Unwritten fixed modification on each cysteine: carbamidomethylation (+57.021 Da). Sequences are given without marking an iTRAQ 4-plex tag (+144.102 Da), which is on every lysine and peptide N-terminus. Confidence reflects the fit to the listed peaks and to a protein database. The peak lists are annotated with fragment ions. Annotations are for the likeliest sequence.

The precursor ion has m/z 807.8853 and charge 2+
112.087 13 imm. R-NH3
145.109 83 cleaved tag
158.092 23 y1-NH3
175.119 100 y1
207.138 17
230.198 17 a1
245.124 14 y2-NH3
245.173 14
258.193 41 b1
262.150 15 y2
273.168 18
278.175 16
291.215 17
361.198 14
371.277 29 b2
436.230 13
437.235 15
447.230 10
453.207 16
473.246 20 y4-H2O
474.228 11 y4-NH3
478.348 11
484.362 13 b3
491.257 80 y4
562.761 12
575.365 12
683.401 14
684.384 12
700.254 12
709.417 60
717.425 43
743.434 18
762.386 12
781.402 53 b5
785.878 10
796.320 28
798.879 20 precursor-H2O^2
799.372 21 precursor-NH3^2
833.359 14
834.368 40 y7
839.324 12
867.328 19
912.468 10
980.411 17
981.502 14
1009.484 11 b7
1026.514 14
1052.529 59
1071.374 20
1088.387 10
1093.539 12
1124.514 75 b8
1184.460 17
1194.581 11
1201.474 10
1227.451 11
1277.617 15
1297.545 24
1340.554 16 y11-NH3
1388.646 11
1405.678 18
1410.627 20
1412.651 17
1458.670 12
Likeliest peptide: ILICDNNDQTSR with a sodium ion in place of a proton (+21.982 Da); the site is not settled
Reliability: very likely
Source protein: CUB and zona pellucida-like domain-containing protein 1 (Cuzd1, P70412) | Protein's organism: Mus musculus | Neutral mass: 1613.756 Da

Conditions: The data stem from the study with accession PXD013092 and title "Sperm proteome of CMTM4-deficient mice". Derived from Mus musculus. Sample details: material: sperm; itraq mix: Cmtm4 knockout and wild type. Proteins were proteolysed with trypsin. The experiment used Q Exactive as its mass spectrometer.